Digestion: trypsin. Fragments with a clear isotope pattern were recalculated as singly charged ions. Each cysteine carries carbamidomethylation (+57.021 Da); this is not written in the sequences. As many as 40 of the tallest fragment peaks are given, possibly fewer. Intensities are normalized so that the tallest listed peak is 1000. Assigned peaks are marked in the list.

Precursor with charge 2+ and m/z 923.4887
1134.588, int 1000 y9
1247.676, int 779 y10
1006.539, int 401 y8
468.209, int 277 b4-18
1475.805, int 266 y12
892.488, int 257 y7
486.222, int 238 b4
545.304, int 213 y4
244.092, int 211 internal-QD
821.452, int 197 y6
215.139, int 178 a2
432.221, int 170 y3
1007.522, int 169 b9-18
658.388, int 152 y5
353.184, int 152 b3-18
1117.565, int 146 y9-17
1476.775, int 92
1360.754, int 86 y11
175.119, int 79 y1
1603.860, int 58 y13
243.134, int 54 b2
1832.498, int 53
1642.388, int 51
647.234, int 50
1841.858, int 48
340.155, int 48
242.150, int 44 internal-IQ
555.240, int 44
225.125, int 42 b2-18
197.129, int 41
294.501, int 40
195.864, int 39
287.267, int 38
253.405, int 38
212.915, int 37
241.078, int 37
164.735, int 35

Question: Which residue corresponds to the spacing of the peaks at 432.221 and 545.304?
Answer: It works out to 113.083, which fits leucine or isoleucine (L/I) (residue mass 113.084).

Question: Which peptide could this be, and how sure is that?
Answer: EIQDLLQNAYLLQER (99%)

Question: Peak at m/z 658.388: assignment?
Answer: Identity of m/z 658.388: y5 - the last 5 residues (LLQER), charge 1+.

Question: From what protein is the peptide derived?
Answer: Mitoguardin (LOC113493252, A0A7E5VF37, Trichoplusia ni), residues 175 to 189.

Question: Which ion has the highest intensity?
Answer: m/z 1134.588: y9, the last 9 residues (QNAYLLQER), charge 1+.